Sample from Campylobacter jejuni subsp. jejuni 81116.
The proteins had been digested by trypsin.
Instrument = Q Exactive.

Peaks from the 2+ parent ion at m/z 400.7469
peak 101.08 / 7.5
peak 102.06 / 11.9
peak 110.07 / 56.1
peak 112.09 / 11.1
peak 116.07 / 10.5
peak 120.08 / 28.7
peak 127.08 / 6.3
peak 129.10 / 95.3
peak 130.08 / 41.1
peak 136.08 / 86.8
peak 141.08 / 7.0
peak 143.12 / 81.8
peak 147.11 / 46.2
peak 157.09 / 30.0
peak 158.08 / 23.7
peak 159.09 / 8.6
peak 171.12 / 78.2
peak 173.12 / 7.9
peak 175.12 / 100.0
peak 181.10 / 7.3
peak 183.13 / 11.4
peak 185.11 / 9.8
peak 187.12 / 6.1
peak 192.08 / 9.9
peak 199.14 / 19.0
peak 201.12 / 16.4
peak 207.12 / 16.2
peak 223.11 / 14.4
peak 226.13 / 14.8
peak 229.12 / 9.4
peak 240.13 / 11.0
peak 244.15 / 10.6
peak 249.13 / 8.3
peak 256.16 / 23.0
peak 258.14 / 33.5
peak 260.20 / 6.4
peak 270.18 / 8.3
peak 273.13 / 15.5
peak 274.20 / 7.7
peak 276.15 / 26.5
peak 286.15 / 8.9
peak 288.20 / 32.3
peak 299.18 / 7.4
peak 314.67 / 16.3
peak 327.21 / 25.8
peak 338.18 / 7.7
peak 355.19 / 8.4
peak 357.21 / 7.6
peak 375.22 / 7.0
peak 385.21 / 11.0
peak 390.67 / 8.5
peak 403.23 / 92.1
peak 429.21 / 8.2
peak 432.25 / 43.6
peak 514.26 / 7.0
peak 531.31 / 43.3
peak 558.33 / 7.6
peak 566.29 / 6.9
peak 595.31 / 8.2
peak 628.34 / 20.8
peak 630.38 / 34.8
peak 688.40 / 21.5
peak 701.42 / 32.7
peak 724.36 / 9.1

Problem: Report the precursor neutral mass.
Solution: 799.479 Da, which is the difference m/z − 1.00728 multiplied by 2.

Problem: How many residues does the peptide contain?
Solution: The peptide is 8 residues long.

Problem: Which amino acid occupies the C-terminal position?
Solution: Lysine, symbol K.

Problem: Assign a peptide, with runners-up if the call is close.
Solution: VAVVGVEK (0.99)

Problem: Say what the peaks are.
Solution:
a2	143.12
internal VVG	256.16
y2-H2O	258.14
b3	270.18
y2	276.15
y3	375.22
internal VGVE	385.21
y4	432.25
y5	531.31
y6	630.38
y7	701.42

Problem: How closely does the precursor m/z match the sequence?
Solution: m/z calculated: 400.7475. Resulting error: -1.4 ppm.